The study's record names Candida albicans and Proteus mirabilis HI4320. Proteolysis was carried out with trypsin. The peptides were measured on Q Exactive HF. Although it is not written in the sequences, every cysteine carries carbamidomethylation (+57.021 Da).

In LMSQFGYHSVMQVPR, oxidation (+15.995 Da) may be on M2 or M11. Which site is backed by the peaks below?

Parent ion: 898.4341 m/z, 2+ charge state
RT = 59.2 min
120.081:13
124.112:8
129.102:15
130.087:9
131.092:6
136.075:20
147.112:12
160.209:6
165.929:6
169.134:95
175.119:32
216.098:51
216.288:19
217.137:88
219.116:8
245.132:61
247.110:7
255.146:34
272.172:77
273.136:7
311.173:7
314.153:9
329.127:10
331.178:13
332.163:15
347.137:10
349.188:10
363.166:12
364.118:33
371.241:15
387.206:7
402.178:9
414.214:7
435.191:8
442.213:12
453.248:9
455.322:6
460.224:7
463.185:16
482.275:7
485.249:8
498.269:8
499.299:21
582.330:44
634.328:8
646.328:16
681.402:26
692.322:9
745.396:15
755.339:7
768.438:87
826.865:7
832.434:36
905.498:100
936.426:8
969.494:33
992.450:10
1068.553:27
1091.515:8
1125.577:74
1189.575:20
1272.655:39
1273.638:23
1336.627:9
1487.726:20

It is M11, and not M2, that fits b2 at 245.132, y7 at 832.434 and y8 at 969.494. The peptide is LMSQFGYHSVM(+15.99)QVPR; the site is M11.

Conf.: 0.99
Marked peaks: y1 = 175.12; y2 = 272.17; y3 = 371.24; y4 = 499.30; y5 = 646.33; y6 = 745.40; y7 = 832.43; y8 = 969.49; y8 2+ = 485.25; y10 = 1189.58; b2 = 245.13; b3 = 332.16; b4 = 460.22; y2-NH3 = 255.15; y4-NH3 = 482.28; y6-CH4SO = 681.40; y7-CH4SO = 768.44; y8-CH4SO = 905.50; y8-CH4SO 2+ = 453.25; y9-CH4SO = 1068.55; y10-CH4SO = 1125.58; y11-CH4SO = 1272.66; b3-H2O = 314.15; b4-H2O = 442.21; a2 = 217.14; int. MSQ-H2O = 329.13; int. MSQ = 347.14; int. SQF = 363.17; Imm-F = 120.08; Imm-Y = 136.08